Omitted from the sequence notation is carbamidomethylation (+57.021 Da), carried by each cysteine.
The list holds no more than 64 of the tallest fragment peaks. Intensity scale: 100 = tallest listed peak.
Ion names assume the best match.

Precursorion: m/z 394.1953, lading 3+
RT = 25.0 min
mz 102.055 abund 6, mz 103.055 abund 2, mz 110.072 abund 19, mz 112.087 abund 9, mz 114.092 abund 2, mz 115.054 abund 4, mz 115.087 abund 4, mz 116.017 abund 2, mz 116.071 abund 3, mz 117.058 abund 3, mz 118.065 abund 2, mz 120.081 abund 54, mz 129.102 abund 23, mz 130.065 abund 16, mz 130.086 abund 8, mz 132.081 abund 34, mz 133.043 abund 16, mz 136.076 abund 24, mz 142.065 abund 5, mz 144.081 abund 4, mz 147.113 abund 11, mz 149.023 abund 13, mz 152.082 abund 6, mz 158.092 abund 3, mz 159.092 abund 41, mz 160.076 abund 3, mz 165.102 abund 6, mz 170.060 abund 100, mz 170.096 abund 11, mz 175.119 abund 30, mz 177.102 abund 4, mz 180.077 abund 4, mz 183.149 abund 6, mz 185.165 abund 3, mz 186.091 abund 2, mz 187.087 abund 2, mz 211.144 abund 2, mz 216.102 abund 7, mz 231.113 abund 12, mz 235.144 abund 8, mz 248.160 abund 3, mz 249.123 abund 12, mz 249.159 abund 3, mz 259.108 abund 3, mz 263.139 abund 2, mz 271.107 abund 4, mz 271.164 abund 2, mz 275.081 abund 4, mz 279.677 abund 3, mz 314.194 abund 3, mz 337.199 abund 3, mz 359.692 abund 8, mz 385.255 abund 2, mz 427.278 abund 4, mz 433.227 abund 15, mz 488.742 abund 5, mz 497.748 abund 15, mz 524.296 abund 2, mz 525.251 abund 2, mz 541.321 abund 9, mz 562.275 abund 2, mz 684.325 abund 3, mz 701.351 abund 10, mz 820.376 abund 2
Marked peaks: 102.055 (Imm-E); 112.087 (Imm-R-NH3); 120.081 (Imm-F); 133.043 (Imm-C(cam)); 158.092 (y_1-NH3+); 159.092 (Imm-W); 175.119 (y_1+); 271.164 (y_4-NH3++); 279.677 (y_4++); 314.194 (y_2-NH3+); 359.692 (y_5++); 427.278 (y_3-NH3+); 433.227 (y_6++); 488.742 (y_7-H2O++); 497.748 (y_7++); 541.321 (y_4-NH3+); 701.351 (y_5-NH3+)
Proposed peptides:
1. WEFCNLRR [firm]
Molecular formula: C52H77N17O13S
Precursor error: +2.8 ppm
Explained intensity: 37%
Backbone bonds with an ion: 5 of 7
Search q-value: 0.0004
Source protein: Plasminogen (PLG, A0A9L0SQ87)
Location: 513-520
Species: Equus caballus
Neutral mass: 1179.564 Da

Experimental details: Biological source: Equus caballus. Sample details: material: synovial fluid; extract: ProteoMiner depleted. Digestion: trypsin. What were the spectra measured on? Q Exactive.